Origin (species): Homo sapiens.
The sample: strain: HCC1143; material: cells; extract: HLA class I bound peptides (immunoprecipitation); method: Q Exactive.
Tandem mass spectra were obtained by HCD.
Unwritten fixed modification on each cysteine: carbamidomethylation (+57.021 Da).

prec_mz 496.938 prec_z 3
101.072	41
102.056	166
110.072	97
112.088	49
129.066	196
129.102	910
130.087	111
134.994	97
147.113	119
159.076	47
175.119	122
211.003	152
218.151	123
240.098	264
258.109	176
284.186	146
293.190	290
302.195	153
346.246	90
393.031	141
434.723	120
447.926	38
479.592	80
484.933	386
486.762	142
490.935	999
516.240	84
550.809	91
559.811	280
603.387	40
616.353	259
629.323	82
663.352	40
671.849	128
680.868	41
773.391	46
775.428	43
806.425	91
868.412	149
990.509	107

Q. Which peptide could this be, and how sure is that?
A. EQIKGGTGDEKKAK (prob. 0.99)

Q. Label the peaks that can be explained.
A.
imm Q	101.072
a1	102.056
y1-H2O	129.102
y1-NH3	130.087
y1	147.113
internal-GT	159.076
y2	218.151
b2-H2O	240.098
b2	258.109
y5-H2O++	293.190
y5++	302.195
y3	346.246
y10-H2O++	486.762
precursor-H2O+++	490.935
y11-H2O++	550.809
y11++	559.811
y5	603.387
y12++	616.353
b13++	671.849
y7	775.428
b9-H2O	868.412
y10	990.509

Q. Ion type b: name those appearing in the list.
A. b2 and b13.

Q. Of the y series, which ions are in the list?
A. y1, y2, y3, y5, y7, y10, y11 and y12.

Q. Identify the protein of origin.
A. Aminoacyl tRNA synthase complex-interacting multifunctional protein 1 (AIMP1, Q12904), residues 111 to 124.

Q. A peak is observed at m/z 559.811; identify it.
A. mz=559.811; ion=y11++; description=the last 11 residues (KGGTGDEKKAK), charge 2+